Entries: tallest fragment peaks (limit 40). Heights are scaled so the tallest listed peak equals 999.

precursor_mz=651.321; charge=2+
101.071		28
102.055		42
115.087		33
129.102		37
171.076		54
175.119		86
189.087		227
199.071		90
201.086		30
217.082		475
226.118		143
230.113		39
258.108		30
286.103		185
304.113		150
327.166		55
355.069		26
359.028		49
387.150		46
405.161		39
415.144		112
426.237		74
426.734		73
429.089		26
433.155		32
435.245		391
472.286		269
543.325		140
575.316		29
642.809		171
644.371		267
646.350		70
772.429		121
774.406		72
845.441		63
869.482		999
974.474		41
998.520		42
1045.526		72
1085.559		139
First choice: SESEPQTAPTVR
Match probability: 99%
Mods: none
Molecular formula: C53H88N16O22
Theoretical neutral mass: 1300.6259 Da
Precursor neutral mass: 1300.627 Da
Order not fixed by the main ion series: S1-E2, P9-V11
Peak assignments:
m/z 175.119: y1
m/z 472.286: y4
m/z 543.325: y5
m/z 644.371: y6
m/z 772.429: y7
m/z 869.482: y8
m/z 435.245: y8(2+)
m/z 998.520: y9
m/z 1085.559: y10
m/z 217.082: b2
m/z 304.113: b3
m/z 433.155: b4
m/z 426.237: y8-H2O(2+)
m/z 426.734: y8-NH3(2+)
m/z 199.071: b2-H2O
m/z 286.103: b3-H2O
m/z 415.144: b4-H2O
m/z 189.087: a2
m/z 405.161: a4
m/z 642.809: precursor-NH3(2+)
m/z 226.118: int(PQ)
m/z 230.113: int(QT)
m/z 327.166: int(PQT)
m/z 101.071: Q immonium
m/z 102.055: E immonium

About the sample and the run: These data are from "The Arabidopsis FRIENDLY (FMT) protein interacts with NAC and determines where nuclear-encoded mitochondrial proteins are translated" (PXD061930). The sample was sourced from Arabidopsis thaliana. Experimental condition: material: seedlings; time: 8 days growth, 6 h biotin labelling; medium: liquid medium; extract: streptavidin-purified biotinylated proteins, on-bead trypsin digest. Digestion protease: trypsin. Spectra were acquired on Q Exactive Plus.